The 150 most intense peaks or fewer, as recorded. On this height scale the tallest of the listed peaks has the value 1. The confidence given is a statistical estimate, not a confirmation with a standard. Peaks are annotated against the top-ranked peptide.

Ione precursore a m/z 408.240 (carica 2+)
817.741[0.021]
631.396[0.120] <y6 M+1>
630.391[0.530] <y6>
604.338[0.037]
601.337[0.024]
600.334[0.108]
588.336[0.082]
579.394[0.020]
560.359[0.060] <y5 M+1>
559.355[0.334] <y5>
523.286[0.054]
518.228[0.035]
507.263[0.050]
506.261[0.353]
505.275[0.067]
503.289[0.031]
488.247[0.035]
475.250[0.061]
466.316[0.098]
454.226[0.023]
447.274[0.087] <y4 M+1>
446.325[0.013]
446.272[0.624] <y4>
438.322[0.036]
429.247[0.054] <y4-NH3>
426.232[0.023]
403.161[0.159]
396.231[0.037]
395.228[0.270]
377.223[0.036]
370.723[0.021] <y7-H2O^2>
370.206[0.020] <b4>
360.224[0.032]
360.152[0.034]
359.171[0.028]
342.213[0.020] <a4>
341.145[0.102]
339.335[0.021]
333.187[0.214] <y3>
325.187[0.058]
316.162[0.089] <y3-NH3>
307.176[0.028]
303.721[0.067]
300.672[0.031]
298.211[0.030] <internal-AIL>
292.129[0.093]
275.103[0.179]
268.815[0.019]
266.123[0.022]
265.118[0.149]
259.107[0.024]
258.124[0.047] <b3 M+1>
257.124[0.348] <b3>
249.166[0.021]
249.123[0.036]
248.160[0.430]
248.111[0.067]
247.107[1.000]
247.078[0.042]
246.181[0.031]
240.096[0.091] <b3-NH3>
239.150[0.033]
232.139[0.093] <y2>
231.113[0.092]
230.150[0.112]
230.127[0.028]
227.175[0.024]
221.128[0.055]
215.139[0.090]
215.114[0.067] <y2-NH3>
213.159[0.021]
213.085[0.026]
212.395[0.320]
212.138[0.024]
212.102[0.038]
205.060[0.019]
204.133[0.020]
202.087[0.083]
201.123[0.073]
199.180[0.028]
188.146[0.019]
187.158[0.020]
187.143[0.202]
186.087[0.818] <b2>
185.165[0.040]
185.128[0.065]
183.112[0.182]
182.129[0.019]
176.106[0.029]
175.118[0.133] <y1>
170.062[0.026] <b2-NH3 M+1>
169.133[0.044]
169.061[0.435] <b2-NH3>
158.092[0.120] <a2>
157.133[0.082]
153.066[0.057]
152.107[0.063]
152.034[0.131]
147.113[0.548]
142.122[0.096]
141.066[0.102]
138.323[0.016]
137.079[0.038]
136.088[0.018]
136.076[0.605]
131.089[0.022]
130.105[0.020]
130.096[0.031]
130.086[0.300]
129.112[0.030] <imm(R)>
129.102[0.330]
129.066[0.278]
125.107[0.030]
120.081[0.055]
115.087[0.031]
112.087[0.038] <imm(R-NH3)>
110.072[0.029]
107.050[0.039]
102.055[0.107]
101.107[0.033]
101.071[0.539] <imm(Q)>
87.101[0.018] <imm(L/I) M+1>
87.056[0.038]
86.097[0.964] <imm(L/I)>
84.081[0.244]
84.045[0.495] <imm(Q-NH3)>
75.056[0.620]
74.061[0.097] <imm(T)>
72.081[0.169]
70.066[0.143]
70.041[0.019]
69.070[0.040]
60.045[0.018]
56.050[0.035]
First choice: GQAILTGR (prob. 99%)
Mods: none; Molecular formula: C34H62N12O11; Intensity explained: 39%; Bonds covered: 6 of 7; Order not fixed by the main ion series: G1-Q2

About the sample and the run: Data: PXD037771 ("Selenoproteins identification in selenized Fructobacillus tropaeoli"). The sample is from Fructobacillus tropaeoli. Sample details: strain: CRL 2034; material: cell-free extract; medium: MRSf; time: 24 h growth; extract: size-exclusion chromatography selenium peak fraction, trypsin digest. The proteins underwent trypsin digestion. Acquisition details: instrument Q Exactive HF, fragmentation HCD.